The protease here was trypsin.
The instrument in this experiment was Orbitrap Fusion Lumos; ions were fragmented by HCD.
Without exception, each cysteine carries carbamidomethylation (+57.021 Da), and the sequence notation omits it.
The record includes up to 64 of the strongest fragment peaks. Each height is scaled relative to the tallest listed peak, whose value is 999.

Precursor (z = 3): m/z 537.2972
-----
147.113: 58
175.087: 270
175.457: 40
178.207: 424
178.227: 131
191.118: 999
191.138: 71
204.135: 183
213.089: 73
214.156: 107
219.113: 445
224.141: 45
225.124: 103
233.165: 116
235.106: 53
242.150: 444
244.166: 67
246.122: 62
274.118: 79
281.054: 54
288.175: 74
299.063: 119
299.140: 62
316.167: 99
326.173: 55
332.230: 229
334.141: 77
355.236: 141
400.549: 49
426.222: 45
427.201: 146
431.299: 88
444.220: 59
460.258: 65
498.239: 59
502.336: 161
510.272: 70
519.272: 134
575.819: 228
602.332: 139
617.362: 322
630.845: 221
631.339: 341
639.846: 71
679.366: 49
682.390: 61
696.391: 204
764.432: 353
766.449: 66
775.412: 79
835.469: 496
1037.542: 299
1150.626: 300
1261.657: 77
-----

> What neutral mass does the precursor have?
Result 1608.870 Da; calc: (m/z − 1.00728) × 3.

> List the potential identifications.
{"AFIQLW(ox)AFDAVKGK": "90%"}

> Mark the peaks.
y1 (147.11), a2 (191.12), y2 (204.14), internal IQ-CO (214.16), b2 (219.11), internal IQ (242.15), internal W(ox)A-CO (246.12), internal W(ox)A (274.12), internal LW(ox) (316.17), y3 (332.23), internal AFD (334.14), internal IQL (355.24), y4 (431.30), b4 (460.26), y5 (502.34), y9-H2O^2+ (510.27), y9^2+ (519.27), y10^2+ (575.82), y6 (617.36), y11-H2O^2+ (630.85), y11-NH3^2+ (631.34), y11^2+ (639.85), y12^2+ (696.39), y7 (764.43), b6 (775.41), y8 (835.47), y9 (1037.54), y10 (1150.63), y11-NH3 (1261.66)

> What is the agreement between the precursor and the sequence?
The calculated value is m/z 537.2961, and the resulting error is +2.1 ppm.